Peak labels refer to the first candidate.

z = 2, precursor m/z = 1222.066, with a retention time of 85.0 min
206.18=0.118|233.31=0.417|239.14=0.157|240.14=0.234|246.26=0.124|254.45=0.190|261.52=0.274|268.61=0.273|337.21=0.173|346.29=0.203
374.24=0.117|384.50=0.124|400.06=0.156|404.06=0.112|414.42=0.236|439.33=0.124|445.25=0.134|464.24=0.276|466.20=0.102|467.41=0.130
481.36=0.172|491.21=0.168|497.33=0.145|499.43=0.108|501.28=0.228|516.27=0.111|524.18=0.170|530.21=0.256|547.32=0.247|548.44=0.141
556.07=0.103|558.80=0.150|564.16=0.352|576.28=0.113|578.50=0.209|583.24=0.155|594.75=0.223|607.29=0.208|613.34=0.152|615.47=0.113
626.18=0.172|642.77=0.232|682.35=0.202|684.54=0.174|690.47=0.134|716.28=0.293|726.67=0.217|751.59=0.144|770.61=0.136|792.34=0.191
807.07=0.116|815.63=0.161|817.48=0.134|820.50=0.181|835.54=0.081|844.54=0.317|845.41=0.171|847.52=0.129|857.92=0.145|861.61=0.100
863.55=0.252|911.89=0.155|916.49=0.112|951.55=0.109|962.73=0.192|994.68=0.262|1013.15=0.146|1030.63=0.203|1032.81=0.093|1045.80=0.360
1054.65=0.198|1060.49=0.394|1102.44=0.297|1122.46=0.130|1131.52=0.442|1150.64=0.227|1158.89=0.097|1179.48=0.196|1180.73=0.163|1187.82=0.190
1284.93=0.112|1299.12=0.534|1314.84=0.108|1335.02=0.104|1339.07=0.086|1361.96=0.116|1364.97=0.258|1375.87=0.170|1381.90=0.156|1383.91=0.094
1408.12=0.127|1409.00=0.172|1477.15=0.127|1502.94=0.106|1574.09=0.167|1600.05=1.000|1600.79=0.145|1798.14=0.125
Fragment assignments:
1600.05  y15
233.31  b2-H2O
564.16  b5-H2O
844.54  b7
1030.63  y9
481.36  b4
845.41  b7 13C
815.63  y7
916.49  y8
1502.94  y14
1032.81  y19++
Top candidate: YSETTFDPGTQDANTVVVDIDR
Confidence: 0.90
Formula: C104H159N27O41; Intensity explained: 17%; Bonds covered: 7 of 21; Protein match: peptidoglycan glycosyltransferase (DR_1417, Q9RUG9); Location: 725-746; Residues the ladder does not order: Y1-E3, T5-D7, G9-A13, V16-R22

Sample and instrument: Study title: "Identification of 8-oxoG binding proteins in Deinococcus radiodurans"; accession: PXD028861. This sample is of Deinococcus radiodurans R1 = ATCC 13939 = DSM 20539 origin. Experimental condition: strain: R1 (ATCC 13939); material: whole-cell lysate; genotype: wild type; treatment: 8-oxoG-modified RNA bait; medium: TGY; time: harvested at OD600 0.8; extract: RNA affinity pull-down eluate. The digest was prepared with trypsin. Fragmentation mode: HCD. Fragment m/z values are accurate only to about 0.5.